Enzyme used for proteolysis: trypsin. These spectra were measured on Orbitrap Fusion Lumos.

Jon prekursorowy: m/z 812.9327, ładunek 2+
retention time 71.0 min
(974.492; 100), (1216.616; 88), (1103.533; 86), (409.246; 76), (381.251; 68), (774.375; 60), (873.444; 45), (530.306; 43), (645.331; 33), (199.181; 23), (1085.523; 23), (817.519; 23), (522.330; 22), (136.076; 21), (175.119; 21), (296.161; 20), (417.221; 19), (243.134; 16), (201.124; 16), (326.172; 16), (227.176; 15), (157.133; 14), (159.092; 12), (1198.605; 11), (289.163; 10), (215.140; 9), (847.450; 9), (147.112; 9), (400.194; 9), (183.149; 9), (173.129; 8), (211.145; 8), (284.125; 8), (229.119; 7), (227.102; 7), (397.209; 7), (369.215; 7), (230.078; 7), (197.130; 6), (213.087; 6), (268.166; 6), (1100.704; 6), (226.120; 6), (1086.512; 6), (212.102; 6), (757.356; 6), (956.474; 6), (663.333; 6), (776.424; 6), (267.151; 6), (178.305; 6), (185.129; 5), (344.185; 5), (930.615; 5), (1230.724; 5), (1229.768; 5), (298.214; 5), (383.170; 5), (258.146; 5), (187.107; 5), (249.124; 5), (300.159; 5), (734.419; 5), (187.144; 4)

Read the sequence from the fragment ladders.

Converting the precursor at m/z 812.9327 (2+) to neutral mass gives 1623.851 Da.

y ladder, starting at 19.018 for water plus a proton, read from the C-terminus:
y1 175.119: +156.101 = R
y2 289.163: +114.044 = N
y3 417.221: +128.058 = Q
y4 530.306: +113.085 = L/I
y5 645.331: +115.025 = D
y6 774.375: +129.044 = E
y7 873.444: +99.069 = V
y8 974.492: +101.048 = T
y9 1103.533: +129.041 = E
y10 1216.616: +113.083 = L/I
Going from the last y ion to the whole peptide (MH+): 408.24 = a stretch that the mass alone does not identify

b series, read from the N-terminus, beginning at a proton (1.007):
b(n) 296.161: +295.154 = a stretch that the mass alone does not identify
b(n) 409.246: +113.085 = L/I
b(n) 522.330: +113.084 = L/I

These singly charged ions give only part of the sequence: [gap 295.154]LLETVEDLQNR. Read L as L or I.

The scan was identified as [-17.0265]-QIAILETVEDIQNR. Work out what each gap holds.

Gap 295.154 -> [-17.0265]-QIA (295.153)
Total: 1623.847 Da calculated, 1623.851 Da from the precursor.

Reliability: firm
Peak annotations: y8 at 974.492, y10 at 1216.616, y9 at 1103.533, b4 at 409.246, a4 at 381.251, y6 at 774.375, y7 at 873.444, y4 at 530.306, y5 at 645.331, internal IL-CO at 199.181, y9-H2O at 1085.523, b5 at 522.330, y1 at 175.119, b3 at 296.161, y3 at 417.221, internal LE at 243.134, internal TV at 201.124, internal IL at 227.176, internal IA-CO at 157.133, y10-H2O at 1198.605, y2 at 289.163, internal LE-CO at 215.140, y3-NH3 at 400.194, internal TV-CO at 173.129, internal VE at 229.119, a2 at 197.130, a3 at 268.166, y9-NH3 at 1086.512, y6-NH3 at 757.356, y8-H2O at 956.474, internal IA at 185.129, internal IAI at 298.214